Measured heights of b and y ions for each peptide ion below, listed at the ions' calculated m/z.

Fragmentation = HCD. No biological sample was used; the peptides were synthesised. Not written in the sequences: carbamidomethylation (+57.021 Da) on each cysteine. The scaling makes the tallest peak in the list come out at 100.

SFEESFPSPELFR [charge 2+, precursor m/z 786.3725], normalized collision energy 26
175.119 ... 2 <y1>; 235.108 ... 10 <b2>
322.187 ... 2 <y2>; 364.150 ... 7 <b3>
423.229 ... 2 <y7(2+)>; 435.271 ... 2 <y3>
493.193 ... 6 <b4>; 496.764 ... 1 <y8(2+)>
564.314 ... 1 <y4>; 580.225 ... 6 <b5>
604.801 ... 1 <y10(2+)>; 661.367 ... 6 <y5>
669.322 ... 1 <y11(2+)>; 727.293 ... 4 <b6>
742.856 ... 1 <y12(2+)>; 748.399 ... 5 <y6>
824.346 ... 1 <b7>; 845.452 ... 100 <y7>
911.378 ... 1 <b8>; 992.520 ... 16 <y8>
1079.552 ... 17 <y9>; 1137.474 ... 1 <b10>
1208.595 ... 9 <y10>; 1250.558 ... 1 <b11>
1337.637 ... 4 <y11>; 1397.626 ... 1 <b12>

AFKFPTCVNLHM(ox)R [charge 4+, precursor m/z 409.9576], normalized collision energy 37
175.119 ... 100 <y1>; 219.113 ... 27 <b2>
322.154 ... 31 <y2>; 343.674 ... 12 <y5(2+)>
347.208 ... 8 <b3>; 393.208 ... 9 <y6(2+)>
459.213 ... 89 <y3>; 473.223 ... 24 <y7(2+)>
494.276 ... 53 <b4>; 523.747 ... 9 <y8(2+)>
572.297 ... 52 <y4>; 686.340 ... 79 <y5>
785.409 ... 34 <y6>; 945.439 ... 27 <y7>
1046.487 ... 21 <y8>

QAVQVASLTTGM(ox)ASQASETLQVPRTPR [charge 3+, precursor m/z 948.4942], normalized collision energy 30
175.119 ... 10 <y1>; 200.103 ... 39 <b2>
299.171 ... 66 <b3>; 427.230 ... 26 <b4>
526.298 ... 9 <b5>; 597.336 ... 7 <b6>
820.939 ... 8 <y15(2+)>; 894.457 ... 8 <y16(2+)>
922.968 ... 18 <y17(2+)>; 973.492 ... 23 <y18(2+)>
1024.016 ... 57 <y19(2+)>; 1080.557 ... 32 <y20(2+)>
1124.073 ... 60 <y21(2+)>; 1159.592 ... 100 <y22(2+)>
1209.126 ... 40 <y23(2+)>; 1273.156 ... 41 <y24(2+)>
1274.641 ... 19 <b13>; 1322.690 ... 17 <y25(2+)>

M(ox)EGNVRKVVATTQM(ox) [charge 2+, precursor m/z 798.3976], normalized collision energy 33
166.053 ... 79 <y1>; 277.085 ... 100 <b2>
294.112 ... 73 <y2>; 395.159 ... 53 <y3>
496.207 ... 21 <y4>; 601.322 ... 13 <b11(2+)>
651.845 ... 18 <b12(2+)>; 660.359 ... 32 <y12(2+)>
715.875 ... 28 <b13(2+)>; 930.483 ... 42 <b8>
1029.551 ... 51 <b9>; 1100.588 ... 54 <b10>
1201.636 ... 46 <b11>

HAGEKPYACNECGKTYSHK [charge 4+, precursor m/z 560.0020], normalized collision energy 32
147.113 ... 45 <y1>; 209.103 ... 100 <b2>
266.125 ... 9 <b3>; 284.172 ... 15 <y2>
310.661 ... 25 <b6(2+)>; 318.161 ... 10 <y5(2+)>
371.204 ... 17 <y3>; 392.193 ... 23 <b7(2+)>
395.167 ... 33 <b4>; 410.719 ... 13 <y7(2+)>
427.711 ... 19 <b8(2+)>; 490.735 ... 16 <y8(2+)>
507.727 ... 12 <b9(2+)>; 523.262 ... 39 <b5>
534.267 ... 11 <y4>; 564.748 ... 19 <b10(2+)>
568.580 ... 14 <b15(3+)>; 572.249 ... 45 <y14(3+)>
612.277 ... 11 <y10(2+)>; 629.269 ... 27 <b11(2+)>
635.315 ... 61 <y5>; 676.968 ... 25 <y17(3+)>
692.293 ... 48 <y11(2+)>; 697.632 ... 25 <b18(3+)>
700.647 ... 53 <y18(3+)>; 709.285 ... 8 <b12(2+)>
727.811 ... 48 <y12(2+)>; 737.796 ... 15 <b13(2+)>
809.343 ... 34 <y13(2+)>; 820.431 ... 13 <y7>
852.367 ... 10 <b15(2+)>; 857.869 ... 39 <y14(2+)>
980.462 ... 17 <y8>

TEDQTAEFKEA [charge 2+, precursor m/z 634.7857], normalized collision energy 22
219.098 ... 14 <y2>; 231.098 ... 91 <b2>
346.124 ... 28 <b3>; 347.193 ... 29 <y3>
494.261 ... 27 <y4>; 590.262 ... 57 <b10(2+)>
623.304 ... 24 <y5>; 694.341 ... 19 <y6>
795.388 ... 32 <y7>; 922.379 ... 25 <b8>
1038.474 ... 100 <y9>

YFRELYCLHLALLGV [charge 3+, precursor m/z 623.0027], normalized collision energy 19
118.086 ... 19 <y1>; 175.108 ... 63 <y2>
288.192 ... 8 <y3>; 401.276 ... 1 <y4>
641.805 ... 3 <b9(2+)>; 698.348 ... 7 <b10(2+)>
733.866 ... 23 <b11(2+)>; 790.408 ... 91 <b12(2+)>
835.540 ... 1 <y8>; 846.950 ... 100 <b13(2+)>
875.461 ... 75 <b14(2+)>; 1282.604 ... 1 <b9>

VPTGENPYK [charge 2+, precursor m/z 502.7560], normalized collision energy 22
147.113 ... 1 <y1>; 197.128 ... 7 <b2>
298.176 ... 1 <b3>; 310.176 ... 1 <y2>
404.695 ... 4 <y7(2+)>; 407.229 ... 1 <y3>
453.222 ... 100 <y8(2+)>; 484.240 ... 1 <b5>
521.272 ... 1 <y4>; 598.283 ... 1 <b6>
650.314 ... 1 <y5>; 695.336 ... 1 <b7>
707.336 ... 6 <y6>; 808.384 ... 19 <y7>
858.399 ... 2 <b8>; 905.436 ... 9 <y8>

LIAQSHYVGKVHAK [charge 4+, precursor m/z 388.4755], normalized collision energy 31
147.113 ... 33 <y1>; 218.150 ... 28 <y2>
227.175 ... 22 <b2>; 227.642 ... 5 <y4(2+)>
320.200 ... 8 <y6(2+)>; 355.209 ... 42 <y3>
369.735 ... 7 <y7(2+)>; 375.877 ... 6 <y10(3+)>
407.216 ... 10 <b7(2+)>; 442.242 ... 23 <y12(3+)>
451.266 ... 10 <y8(2+)>; 454.277 ... 25 <y4>
519.796 ... 42 <y9(2+)>; 563.312 ... 100 <y10(2+)>
582.372 ... 6 <y5>; 627.341 ... 34 <y11(2+)>
639.394 ... 61 <y6>; 662.860 ... 69 <y12(2+)>
738.462 ... 40 <y7>; 901.525 ... 48 <y8>

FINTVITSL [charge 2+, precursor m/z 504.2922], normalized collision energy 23
132.102 ... 58 <y1>; 219.134 ... 100 <y2>
261.160 ... 22 <b2>; 320.182 ... 39 <y3>
375.203 ... 11 <b3>; 433.266 ... 14 <y4>
476.250 ... 10 <b4>; 575.319 ... 40 <b5>
688.403 ... 24 <b6>; 789.451 ... 8 <b7>

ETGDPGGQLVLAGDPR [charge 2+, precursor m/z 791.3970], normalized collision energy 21
175.119 ... 1 <y1>; 231.098 ... 2 <b2>
272.172 ... 100 <y2>; 288.119 ... 1 <b3>
387.199 ... 4 <y3>; 403.146 ... 17 <b4>
444.220 ... 20 <y4>; 500.199 ... 1 <b5>
515.257 ... 25 <y5>; 557.220 ... 2 <b6>
590.328 ... 87 <y12(2+)>; 614.242 ... 3 <b7>
628.341 ... 37 <y6>; 647.841 ... 4 <y13(2+)>
676.352 ... 10 <y14(2+)>; 726.876 ... 2 <y15(2+)>
727.410 ... 15 <y7>; 742.300 ... 7 <b8>
840.494 ... 15 <y8>; 855.384 ... 7 <b9>
954.453 ... 15 <b10>; 968.552 ... 4 <y9>
1025.574 ... 6 <y10>; 1067.537 ... 9 <b11>
1082.595 ... 4 <y11>; 1138.574 ... 9 <b12>
1179.648 ... 34 <y12>; 1195.595 ... 2 <b13>
1294.675 ... 1 <y13>; 1310.622 ... 28 <b14>
1351.696 ... 2 <y14>